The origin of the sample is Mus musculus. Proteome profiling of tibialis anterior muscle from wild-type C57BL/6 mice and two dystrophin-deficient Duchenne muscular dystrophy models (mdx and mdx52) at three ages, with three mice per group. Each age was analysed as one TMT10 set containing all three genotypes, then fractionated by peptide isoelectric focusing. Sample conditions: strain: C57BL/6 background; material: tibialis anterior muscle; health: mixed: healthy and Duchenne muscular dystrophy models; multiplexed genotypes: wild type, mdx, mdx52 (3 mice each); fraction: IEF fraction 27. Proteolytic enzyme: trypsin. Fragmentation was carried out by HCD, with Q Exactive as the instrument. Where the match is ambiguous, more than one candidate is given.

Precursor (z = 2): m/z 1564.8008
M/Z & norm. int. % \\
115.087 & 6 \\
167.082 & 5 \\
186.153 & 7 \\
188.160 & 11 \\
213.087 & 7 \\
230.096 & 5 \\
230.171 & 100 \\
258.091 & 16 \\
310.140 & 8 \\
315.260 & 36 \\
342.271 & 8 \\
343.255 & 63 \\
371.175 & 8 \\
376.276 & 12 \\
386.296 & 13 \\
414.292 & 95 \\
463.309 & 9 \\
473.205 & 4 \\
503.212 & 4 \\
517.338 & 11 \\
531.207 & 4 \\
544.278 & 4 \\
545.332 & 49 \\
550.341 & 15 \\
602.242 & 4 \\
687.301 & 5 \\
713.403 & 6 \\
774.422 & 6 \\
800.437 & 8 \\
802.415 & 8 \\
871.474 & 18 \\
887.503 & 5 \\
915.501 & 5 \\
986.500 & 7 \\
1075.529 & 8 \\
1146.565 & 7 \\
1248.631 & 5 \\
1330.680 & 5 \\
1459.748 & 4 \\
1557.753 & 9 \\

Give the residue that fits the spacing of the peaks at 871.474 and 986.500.
Subtraction gives 115.026, which matches the residue mass of aspartate (D) (115.027).

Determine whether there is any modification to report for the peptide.
Yes, the peptide is modified: a TMT 6/10/11-plex tag on the N-terminus, carbamidomethylation on C5, carbamidomethylation on C7 and a TMT 6/10/11-plex tag on K25.

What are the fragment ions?
y1+ at 376.28, y2+ at 463.31, y3+ at 550.34, y4+ at 713.40, y5+ at 800.44, y6+ at 871.47, y7+ at 986.50, y9+ at 1248.63, y12+ at 1557.75, b1+ at 343.26, b2+ at 414.29, b3+ at 545.33, b5+ at 802.42, b6+ at 915.50, b7+ at 1075.53, b8+ at 1146.57, b10+ at 1330.68, a1+ at 315.26, a2+ at 386.30, a3+ at 517.34, a5+ at 774.42, a6+ at 887.50, internal-PD at 213.09, internal-PC[Carbamidomethyl]-CO at 230.10, internal-PC[Carbamidomethyl] at 258.09, internal-PPD at 310.14, internal-PC[Carbamidomethyl]L at 371.18, internal-PPDY at 473.21, internal-PC[Carbamidomethyl]LC[Carbamidomethyl] at 531.21, internal-PC[Carbamidomethyl]LC[Carbamidomethyl]A at 602.24, internal-PPDYVD at 687.30, intact tag at 230.17

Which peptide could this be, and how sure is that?
1. [TMT6plex]-IAMPC[Carbamidomethyl]LC[Carbamidomethyl]AIAGALPPDYVDASYSSK[TMT6plex], 0.99

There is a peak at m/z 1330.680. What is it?
m/z 1330.680 represents b10+, namely the first 10 residues (IAMPCLCAIA), charge 1+.